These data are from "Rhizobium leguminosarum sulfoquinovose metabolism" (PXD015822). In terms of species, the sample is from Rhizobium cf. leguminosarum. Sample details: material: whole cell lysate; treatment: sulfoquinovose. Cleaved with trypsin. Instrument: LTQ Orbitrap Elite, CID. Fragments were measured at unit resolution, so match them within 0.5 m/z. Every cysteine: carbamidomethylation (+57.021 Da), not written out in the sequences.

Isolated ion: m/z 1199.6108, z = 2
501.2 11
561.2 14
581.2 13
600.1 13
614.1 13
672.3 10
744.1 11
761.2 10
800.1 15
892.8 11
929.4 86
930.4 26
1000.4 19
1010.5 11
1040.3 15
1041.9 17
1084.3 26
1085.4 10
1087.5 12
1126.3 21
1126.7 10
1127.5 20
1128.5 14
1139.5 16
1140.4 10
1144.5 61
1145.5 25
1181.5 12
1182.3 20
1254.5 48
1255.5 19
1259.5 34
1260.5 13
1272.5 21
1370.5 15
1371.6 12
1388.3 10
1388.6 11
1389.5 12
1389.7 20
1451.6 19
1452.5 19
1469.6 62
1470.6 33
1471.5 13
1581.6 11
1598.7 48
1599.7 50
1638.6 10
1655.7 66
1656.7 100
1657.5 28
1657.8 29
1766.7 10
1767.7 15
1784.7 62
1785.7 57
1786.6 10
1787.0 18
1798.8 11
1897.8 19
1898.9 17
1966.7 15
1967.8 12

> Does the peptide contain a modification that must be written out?
No, none.

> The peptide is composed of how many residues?
Its length is 24 residues.

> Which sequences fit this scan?
APFGQIEGPLEDGSAPASIETALK
Estimated probability: 0.99

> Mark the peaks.
561.2: y(5) | 761.2: y(7) | 929.4: y(9) | 1000.4: y(10) | 1087.5: y(11) | 1144.5: y(12) | 1259.5: y(13) | 1388.6: y(14) | 1598.7: y(16) | 1655.7: y(17) | 1784.7: y(18) | 892.8: y(18)++ | 1897.8: y(19) | 1041.9: y(21)++ | 501.2: b(5) | 614.1: b(6) | 1010.5: b(10) | 1139.5: b(11) | 1254.5: b(12) | 1469.6: b(15) | 1966.7: b(20) | 1581.6: y(16)-NH3 | 1451.6: b(15)-H2O | 800.1: b(8) or y(16)++ | 1370.5: a(14) or y(14)-H2O | 930.4: y(9) M+1 | 1140.4: b(11) M+1 | 1145.5: y(12) M+1 | 1255.5: b(12) M+1 | 1260.5: y(13) M+1 | 1389.5: y(14) M+1 | 1470.6: b(15) M+1 | 1599.7: y(16) M+1 | 1785.7: y(18) M+1 | 1898.9: y(19) M+1 | 1967.8: b(20) M+1